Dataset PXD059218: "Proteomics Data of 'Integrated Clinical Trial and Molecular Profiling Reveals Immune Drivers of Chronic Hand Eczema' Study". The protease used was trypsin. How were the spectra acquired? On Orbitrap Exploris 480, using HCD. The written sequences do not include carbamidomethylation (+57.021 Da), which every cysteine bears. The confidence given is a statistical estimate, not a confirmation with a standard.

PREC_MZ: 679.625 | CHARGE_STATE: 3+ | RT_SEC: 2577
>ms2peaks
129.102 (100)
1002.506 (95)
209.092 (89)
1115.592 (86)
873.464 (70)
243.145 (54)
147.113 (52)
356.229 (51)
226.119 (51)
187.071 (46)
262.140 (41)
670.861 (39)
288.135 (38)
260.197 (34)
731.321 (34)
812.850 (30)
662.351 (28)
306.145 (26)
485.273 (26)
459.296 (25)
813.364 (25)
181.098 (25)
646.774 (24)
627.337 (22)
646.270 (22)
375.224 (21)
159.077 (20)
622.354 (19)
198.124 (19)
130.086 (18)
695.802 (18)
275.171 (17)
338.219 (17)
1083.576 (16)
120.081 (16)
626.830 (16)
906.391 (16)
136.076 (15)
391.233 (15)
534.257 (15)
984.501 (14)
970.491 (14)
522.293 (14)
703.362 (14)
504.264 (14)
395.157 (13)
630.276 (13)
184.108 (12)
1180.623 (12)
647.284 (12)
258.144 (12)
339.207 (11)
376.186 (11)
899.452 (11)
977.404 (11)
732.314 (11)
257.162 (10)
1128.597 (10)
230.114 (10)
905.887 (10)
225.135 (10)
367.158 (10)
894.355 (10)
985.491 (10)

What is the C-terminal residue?
Lysine, K.

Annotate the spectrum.
147.113  y1
260.197  y2
375.224  y3
504.264  y4
894.355  y7
646.270  y10^2
695.802  y11^2
731.321  y12^2
812.850  y13^2
905.887  y15^2
129.102  y1-H2O
130.086  y1-NH3
209.092  b2-H2O
395.157  b4-H2O
136.076  immonium Y
646.774  y10^2 13C
906.391  y15^2 13C

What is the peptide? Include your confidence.
  EPGEYAVHIM(+15.99)CDDEDIK (prob. 0.99)
Probable second peptide in the scan: NKLEGLEDALQK (2+), giving b2 243.145, y2 275.171, b3 356.229, y4 459.296, b4 485.273, y6 703.362, y8 873.464, b8 899.452, y9 1002.506, y10 1115.592